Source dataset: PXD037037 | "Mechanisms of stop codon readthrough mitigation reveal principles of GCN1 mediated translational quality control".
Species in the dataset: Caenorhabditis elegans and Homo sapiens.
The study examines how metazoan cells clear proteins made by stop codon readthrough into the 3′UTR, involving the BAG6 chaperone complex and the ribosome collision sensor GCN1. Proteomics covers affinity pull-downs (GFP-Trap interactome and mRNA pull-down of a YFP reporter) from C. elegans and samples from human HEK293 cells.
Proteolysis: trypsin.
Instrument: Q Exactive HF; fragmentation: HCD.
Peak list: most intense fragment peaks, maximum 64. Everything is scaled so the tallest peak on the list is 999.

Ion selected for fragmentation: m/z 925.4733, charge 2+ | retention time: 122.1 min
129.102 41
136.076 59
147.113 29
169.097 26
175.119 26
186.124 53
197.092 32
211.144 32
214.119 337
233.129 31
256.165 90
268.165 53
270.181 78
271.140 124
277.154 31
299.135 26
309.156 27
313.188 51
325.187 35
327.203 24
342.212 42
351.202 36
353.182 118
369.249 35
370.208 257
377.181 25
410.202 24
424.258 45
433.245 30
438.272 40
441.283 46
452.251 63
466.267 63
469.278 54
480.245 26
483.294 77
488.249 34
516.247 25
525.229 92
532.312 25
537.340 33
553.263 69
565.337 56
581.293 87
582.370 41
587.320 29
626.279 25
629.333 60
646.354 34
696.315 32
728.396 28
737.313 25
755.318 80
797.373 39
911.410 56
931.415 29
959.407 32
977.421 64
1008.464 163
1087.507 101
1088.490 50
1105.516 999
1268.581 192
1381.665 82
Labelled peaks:
  147.113 y1 +K
  351.202 y3 +GF
  480.245 y4 +E
  581.293 y5 +T
  696.315 y6 +D
  797.373 y7 +T
  911.410 y8 +N
  1008.464 y9 +P
  1105.516 y10 +P
  553.263 y10^2
  1268.581 y11 +Y
  1381.665 y12 +L
  214.119 b2 +VN
  313.188 b3 +V
  370.208 b4 +G
  469.278 b5 +V
  129.102 y1-18
  277.154 y2-17
  1087.507 y10-18
  1088.490 y10-17
  626.279 y11-17^2
  197.092 b2-17
  353.182 b4-17
  452.251 b5-17
  565.337 b6-17
  728.396 b7-17
  186.124 a2
  342.212 a4
  441.283 a5
  256.165 int VGV
  270.181 int GVL
  271.140 int NVG
  309.156 int PPN
  369.249 int VGVL
  410.202 int PPNT
  433.245 int GVLY
  525.229 int PPNTD
  136.076 immonium Y
Best hit: VNVGVLYPPNTDTEGFK
How sure: very strong
Competing matches: n/a
Modified residues: none | Monoisotopic mass: 1848.9258 Da | Backbone bonds with an ion: 14 of 16 | Source protein: 3-dehydrosphinganine reductase (CELE_Y37E11AM.3, U4PBL3) | Position in protein: 217-233 | Order not fixed by the main ion series: V1-N2, G15-F16